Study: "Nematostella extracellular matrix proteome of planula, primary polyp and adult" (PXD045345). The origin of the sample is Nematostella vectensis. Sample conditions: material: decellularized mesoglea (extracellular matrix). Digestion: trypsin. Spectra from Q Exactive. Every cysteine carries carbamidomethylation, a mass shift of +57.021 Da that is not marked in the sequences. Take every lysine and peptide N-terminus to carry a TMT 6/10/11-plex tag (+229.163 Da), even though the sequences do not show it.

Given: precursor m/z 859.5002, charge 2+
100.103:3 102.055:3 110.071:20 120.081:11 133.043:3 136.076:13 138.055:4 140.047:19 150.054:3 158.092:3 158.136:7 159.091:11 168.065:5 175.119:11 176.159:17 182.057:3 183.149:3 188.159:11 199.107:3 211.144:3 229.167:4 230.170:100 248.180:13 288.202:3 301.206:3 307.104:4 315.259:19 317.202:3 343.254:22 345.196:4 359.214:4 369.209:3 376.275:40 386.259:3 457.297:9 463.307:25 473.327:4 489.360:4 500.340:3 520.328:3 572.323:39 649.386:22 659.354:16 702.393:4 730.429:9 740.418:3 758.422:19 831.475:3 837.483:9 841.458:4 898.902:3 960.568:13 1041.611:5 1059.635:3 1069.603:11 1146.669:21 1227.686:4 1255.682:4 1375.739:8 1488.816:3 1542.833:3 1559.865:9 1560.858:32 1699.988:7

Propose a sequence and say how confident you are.
LNDSVTPLWSK [0.99]

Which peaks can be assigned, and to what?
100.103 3 ?
102.055 3 ?
110.071 20 ?
120.081 11 ?
133.043 3 ?
136.076 13 ?
138.055 4 ?
140.047 19 ?
150.054 3 ?
158.092 3 ?
158.136 7 ?
159.091 11 imm. W
168.065 5 ?
175.119 11 ?
176.159 17 ?
182.057 3 ?
183.149 3 internal PL-CO
188.159 11 ?
199.107 3 internal TP
211.144 3 internal PL
229.167 4 ?
230.170 100 tag ion
248.180 13 ?
288.202 3 ?
301.206 3 ?
307.104 4 ?
315.259 19 a1
317.202 3 ?
343.254 22 b1
345.196 4 ?
359.214 4 ?
369.209 3 ?
376.275 40 y1
386.259 3 ?
457.297 9 b2
463.307 25 y2
473.327 4 ?
489.360 4 ?
500.340 3 ?
520.328 3 ?
572.323 39 b3
649.386 22 y3
659.354 16 b4
702.393 4 ?
730.429 9 a5
740.418 3 b5-H2O
758.422 19 b5
831.475 3 ?
837.483 9 ?
841.458 4 b6-H2O
898.902 3 ?
960.568 13 y6
1041.611 5 a8
1059.635 3 y7
1069.603 11 b8
1146.669 21 y8
1227.686 4 a9
1255.682 4 b9
1375.739 8 y10
1488.816 3 ?
1542.833 3 ?
1559.865 9 ?
1560.858 32 ?
1699.988 7 ?